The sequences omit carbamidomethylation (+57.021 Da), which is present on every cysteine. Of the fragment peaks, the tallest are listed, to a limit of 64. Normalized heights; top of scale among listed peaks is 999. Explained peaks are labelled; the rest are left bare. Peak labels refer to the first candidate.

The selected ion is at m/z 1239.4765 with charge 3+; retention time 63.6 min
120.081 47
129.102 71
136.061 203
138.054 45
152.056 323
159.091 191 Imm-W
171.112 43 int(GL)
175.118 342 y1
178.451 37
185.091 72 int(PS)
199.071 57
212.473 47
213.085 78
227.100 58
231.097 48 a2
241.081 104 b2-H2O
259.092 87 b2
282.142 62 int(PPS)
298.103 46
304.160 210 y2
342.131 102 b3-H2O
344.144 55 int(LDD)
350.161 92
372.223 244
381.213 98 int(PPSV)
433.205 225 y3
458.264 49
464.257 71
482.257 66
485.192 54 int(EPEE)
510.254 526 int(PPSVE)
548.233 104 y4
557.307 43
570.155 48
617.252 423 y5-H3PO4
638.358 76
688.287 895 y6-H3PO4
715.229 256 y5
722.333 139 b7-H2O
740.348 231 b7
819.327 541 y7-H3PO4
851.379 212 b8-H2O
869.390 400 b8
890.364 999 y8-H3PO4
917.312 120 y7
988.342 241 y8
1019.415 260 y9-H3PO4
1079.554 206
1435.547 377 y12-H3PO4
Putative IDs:
1) EETPPSVEPEEEEDTEDAGLDDWEAMAS(+79.97)DEER - strong
Chemical formula: C148H219N36O72PS
Precursor error: +1.0 ppm
Matched intensity: 80%
Bond coverage: 10 of 31
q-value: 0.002
From protein: Eukaryotic translation initiation factor 5B (Eif5b, Q05D44)
Location: 483-514
Stretches of unproven order: T3-V7, P9-E24, M26-A27

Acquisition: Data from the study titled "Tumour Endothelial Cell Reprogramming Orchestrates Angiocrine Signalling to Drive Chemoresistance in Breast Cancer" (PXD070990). Taxon: Mus musculus. Sample details: strain: MMTV-PyMT tumour-derived cancer cells; material: cultured tumour epithelial cells; time: 2 days; extract: phosphopeptides (TiO2 enrichment). Protease: trypsin. Spectra from Q Exactive.